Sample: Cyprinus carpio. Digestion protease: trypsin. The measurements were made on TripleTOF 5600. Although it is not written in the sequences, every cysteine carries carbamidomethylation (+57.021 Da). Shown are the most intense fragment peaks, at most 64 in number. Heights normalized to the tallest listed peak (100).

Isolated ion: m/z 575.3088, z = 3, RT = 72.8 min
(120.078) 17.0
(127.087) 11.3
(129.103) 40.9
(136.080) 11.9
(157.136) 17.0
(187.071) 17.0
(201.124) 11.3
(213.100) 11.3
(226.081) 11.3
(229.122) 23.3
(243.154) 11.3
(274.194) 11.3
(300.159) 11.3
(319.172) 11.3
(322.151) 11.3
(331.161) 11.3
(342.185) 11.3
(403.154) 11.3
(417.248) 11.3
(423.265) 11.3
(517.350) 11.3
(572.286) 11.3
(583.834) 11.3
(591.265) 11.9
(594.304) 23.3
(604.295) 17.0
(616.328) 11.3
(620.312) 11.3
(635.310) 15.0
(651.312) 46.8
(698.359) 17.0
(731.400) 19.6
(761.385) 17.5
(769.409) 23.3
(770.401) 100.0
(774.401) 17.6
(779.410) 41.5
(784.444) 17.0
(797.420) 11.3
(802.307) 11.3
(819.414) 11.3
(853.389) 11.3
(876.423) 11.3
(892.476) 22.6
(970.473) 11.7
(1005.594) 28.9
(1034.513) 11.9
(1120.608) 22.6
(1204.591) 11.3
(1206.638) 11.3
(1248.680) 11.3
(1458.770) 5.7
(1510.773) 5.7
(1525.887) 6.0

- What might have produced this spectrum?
  AISGFQDLLKGFQSGR - high, 99%

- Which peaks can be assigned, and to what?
  319.172 [y3], 594.304 [y5], 651.312 [y6], 779.410 [y7], 1005.594 [y9], 1120.608 [y10], 1248.680 [y11], 770.401 [y14²⁺], 616.328 [y11-NH3²⁺], 761.385 [y14-H2O²⁺], 157.136 [a2], 120.078 [imm F]

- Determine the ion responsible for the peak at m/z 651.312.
  Assignment for m/z 651.312: y6, i.e. the last 6 residues (GFQSGR), charge 1+.